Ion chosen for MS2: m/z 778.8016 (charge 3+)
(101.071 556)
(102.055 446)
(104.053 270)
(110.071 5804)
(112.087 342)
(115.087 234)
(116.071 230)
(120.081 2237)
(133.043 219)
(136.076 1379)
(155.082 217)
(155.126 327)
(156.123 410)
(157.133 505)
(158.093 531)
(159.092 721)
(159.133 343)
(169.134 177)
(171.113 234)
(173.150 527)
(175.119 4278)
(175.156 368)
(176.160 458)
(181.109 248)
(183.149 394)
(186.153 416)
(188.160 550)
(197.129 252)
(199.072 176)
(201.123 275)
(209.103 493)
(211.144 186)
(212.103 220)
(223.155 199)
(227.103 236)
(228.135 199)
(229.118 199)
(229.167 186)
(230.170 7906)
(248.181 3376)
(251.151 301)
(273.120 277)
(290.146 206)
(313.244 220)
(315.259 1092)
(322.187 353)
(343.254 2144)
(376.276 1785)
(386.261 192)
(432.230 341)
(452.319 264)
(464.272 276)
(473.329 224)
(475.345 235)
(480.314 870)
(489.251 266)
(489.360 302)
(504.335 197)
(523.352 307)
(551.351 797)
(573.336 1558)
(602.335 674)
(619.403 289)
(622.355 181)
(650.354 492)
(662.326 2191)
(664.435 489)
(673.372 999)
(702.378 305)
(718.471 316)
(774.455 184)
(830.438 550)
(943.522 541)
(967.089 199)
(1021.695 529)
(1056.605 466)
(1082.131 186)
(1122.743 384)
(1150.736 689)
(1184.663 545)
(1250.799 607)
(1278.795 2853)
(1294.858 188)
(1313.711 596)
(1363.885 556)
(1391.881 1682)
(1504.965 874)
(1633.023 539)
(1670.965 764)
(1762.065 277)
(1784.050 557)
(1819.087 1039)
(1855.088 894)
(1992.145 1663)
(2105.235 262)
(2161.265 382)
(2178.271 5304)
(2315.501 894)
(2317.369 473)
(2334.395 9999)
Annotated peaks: 175.119 y1 +R, 290.146 y2 +D, 573.336 y5 +GLL, 702.378 y6 +E, 830.438 y7 +Q, 943.522 y8 +I, 1056.605 y9 +L, 1184.663 y10 +Q, 1313.711 y11 +E, 1670.965 y12 +K[+229.1629], 1784.050 y13 +I, 1855.088 y14 +A, 1992.145 y15 +H, 343.254 b1 +[+229.1629]-L, 480.314 b2 +H, 551.351 b3 +A, 664.435 b4 +I, 1021.695 b5 +K[+229.1629], 1150.736 b6 +E, 1278.795 b7 +Q, 1391.881 b8 +L, 1504.965 b9 +I, 1633.023 b10 +Q, 1762.065 b11 +E, 1819.087 b12 +G, 158.093 y1-NH3, 273.120 y2-NH3, 315.259 a1, 452.319 a2, 523.352 a3, 1122.743 a6, 1250.799 a7, 1363.885 a8, 2334.395 p, 322.187 int. HAI, 101.071 imm Q, 102.055 imm E, 110.071 imm H, 112.087 imm R-NH3, 230.170 cleaved tag
Leading candidate: [+229.1629]-LHAIK[+229.1629]EQLIQEGLLDR
ID confidence: almost certain, 99%
Monoisotopic mass: 2333.3837 Da
Protein: Protein deacetylase HDAC6 (HDAC6, Q9UBN7)
Location: 112-127
Species: Homo sapiens
Neutral mass: 2333.383 Da
Order taken from the database: none

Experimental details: The analysed material came from Homo sapiens. The sample: material: esophageal biopsy; multiplexed: Barrett's esophagus, paired adjacent normal and non-Barrett's control biopsies. Proteolytic enzyme: trypsin. Mass spectrometer used: Q Exactive HF-X. Peaks come from MaxQuant's processed lists, in which most multiply charged fragments are given as 1+.